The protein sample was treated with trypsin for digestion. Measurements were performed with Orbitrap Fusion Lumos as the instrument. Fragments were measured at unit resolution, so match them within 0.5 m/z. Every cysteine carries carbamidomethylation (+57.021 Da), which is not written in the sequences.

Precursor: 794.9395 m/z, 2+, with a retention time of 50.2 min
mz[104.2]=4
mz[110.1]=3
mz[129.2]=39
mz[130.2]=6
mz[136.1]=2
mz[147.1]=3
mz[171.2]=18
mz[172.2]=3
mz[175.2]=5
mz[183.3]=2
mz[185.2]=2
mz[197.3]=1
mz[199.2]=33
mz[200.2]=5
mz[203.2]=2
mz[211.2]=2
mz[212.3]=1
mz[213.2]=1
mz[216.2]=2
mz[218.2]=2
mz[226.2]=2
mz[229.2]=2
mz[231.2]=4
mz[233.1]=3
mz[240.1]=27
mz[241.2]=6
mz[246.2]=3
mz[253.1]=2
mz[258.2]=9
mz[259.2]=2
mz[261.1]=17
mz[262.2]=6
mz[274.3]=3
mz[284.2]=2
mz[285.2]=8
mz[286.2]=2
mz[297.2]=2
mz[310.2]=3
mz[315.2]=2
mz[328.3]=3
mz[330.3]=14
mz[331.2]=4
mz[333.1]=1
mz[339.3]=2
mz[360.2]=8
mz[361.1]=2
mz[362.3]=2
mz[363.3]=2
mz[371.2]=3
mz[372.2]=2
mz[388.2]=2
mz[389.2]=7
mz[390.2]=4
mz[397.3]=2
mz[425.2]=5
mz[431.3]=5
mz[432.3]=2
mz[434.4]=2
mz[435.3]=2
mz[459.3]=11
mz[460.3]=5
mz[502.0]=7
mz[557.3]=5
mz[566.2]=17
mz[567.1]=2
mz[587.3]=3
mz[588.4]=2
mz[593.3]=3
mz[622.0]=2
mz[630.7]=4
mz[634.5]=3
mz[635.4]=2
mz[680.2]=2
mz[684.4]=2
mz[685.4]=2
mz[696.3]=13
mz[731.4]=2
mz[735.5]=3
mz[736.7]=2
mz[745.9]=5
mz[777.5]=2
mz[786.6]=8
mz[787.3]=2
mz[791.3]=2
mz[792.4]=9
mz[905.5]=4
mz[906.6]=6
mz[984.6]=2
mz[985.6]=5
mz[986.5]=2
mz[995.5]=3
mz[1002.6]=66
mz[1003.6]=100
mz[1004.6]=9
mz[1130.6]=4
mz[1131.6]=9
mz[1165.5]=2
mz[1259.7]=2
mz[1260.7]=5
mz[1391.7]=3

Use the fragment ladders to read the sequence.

Given a precursor m/z of 794.9395 and a charge of 2+, the neutral mass equals 1587.864 Da.

y series read C-terminus first; origin at water plus a proton (19.018):
y1 175.2: +156.2 = R
y2 262.2: +87.0 = S
y(n) 634.5: +372.3 = a gap consistent with W + W
y(n) 735.5: +101.0 = T
y(n) 792.4: +56.9 = G
y(n) 905.5: +113.1 = L/I
y(n) 1002.6: +97.1 = P
y(n) 1130.6: +128.0 = K/Q
Whole peptide (MH+) minus the last y ion: 458.3 = an unresolved gap

Reading the b ions from the N-terminus, with a proton (1.007) as the start:
b2 199.2: +198.2 = possibly P + T, or V + V (order not shown)
b3 330.3: +131.1 = M
b4 459.3: +129.0 = E
b5 587.3: +128.0 = K/Q

So far the sequence reads <gap 198.2>ME(K/Q)PLGT<gap 372.3>SR, with masses in place of the unread parts. Mass does not tell L from I, so L stands for either.

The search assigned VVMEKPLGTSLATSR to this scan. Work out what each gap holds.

198.2: VV, 198.137 by calculation
372.3: SLAT, 372.201 by calculation
Total: 1587.865 Da calculated, 1587.864 Da from the precursor.

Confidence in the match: 0.99
What each peak is:
m/z 175.2: y1
m/z 262.2: y2
m/z 634.5: y6
m/z 735.5: y7
m/z 792.4: y8
m/z 905.5: y9
m/z 1002.6: y10
m/z 502.0: y10(2+)
m/z 1130.6: y11
m/z 566.2: y11(2+)
m/z 696.3: y13(2+)
m/z 199.2: b2
m/z 330.3: b3
m/z 459.3: b4
m/z 587.3: b5
m/z 985.6: y10-NH3
m/z 171.2: a2
m/z 431.3: a4
m/z 104.2: M immonium
m/z 635.4: y6 13C
m/z 986.5: y10-NH3 13C